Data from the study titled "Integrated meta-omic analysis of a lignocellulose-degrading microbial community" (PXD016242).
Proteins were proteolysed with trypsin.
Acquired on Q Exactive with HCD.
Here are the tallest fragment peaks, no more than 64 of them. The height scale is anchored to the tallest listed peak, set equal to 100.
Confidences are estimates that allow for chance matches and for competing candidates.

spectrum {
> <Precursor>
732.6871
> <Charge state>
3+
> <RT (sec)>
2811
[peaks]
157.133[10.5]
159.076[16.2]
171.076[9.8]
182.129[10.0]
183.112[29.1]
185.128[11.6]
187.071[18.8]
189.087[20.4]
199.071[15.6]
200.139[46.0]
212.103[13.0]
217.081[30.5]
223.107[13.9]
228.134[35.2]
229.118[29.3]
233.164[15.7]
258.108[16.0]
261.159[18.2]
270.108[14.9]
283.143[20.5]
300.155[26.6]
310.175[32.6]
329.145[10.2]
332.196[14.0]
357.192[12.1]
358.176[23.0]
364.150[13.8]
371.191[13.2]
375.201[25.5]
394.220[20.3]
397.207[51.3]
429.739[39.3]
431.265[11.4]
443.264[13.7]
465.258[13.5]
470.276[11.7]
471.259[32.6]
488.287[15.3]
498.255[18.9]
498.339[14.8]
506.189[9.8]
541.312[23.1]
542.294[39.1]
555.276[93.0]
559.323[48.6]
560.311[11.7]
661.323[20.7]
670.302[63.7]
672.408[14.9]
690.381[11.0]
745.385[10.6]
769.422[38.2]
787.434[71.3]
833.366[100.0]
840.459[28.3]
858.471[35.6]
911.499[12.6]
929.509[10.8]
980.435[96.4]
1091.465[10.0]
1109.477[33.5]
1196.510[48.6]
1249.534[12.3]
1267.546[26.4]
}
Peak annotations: 310.18 = y2 +YK | 397.21 = y3 +S | 498.26 = y4 +T | 555.28 = y5 +G | 670.30 = y6 +D | 833.37 = y7 +Y | 980.44 = y8 +F | 1109.48 = y9 +E | 1196.51 = y10 +S | 1267.55 = y11 +A | 228.13 = b2 +QV | 375.20 = b3 +F | 488.29 = b4 +L | 559.32 = b5 +A | 672.41 = b6 +L | 787.43 = b7 +D | 858.47 = b8 +A | 929.51 = b9 +A | 1091.47 = y9-H2O | 1249.53 = y11-H2O | 357.19 = b3-H2O | 358.18 = b3-NH3 | 470.28 = b4-H2O | 471.26 = b4-NH3 | 541.31 = b5-H2O | 542.29 = b5-NH3 | 769.42 = b7-H2O | 840.46 = b8-H2O | 911.50 = b9-H2O | 200.14 = a2 | 157.13 = LA-CO internal | 159.08 = AS internal | 171.08 = TS-H2O internal | 185.13 = LA internal | 187.07 = DA internal | 189.09 = TS internal | 199.07 = SE-H2O internal | 217.08 = SE internal | 229.12 = LD internal | 233.16 = FL-CO internal | 258.11 = DAA internal | 261.16 = FL internal | 300.16 = ALD internal | 329.15 = DAAA internal | 332.20 = FLA internal | 364.15 = SEF internal | 371.19 = ALDA internal | 431.27 = VFLA internal
Proposed peptide: QVFLALDAAASEFYDGTSYK
Confidence: very high, 99%
Elemental formula: C101H146N22O33 | Monoisotopic mass: 2195.0423 Da | Precursor mass error: -1.3 ppm | Bond coverage: 17 of 19 | Stretches of unproven order: Q1-V2, Y19-K20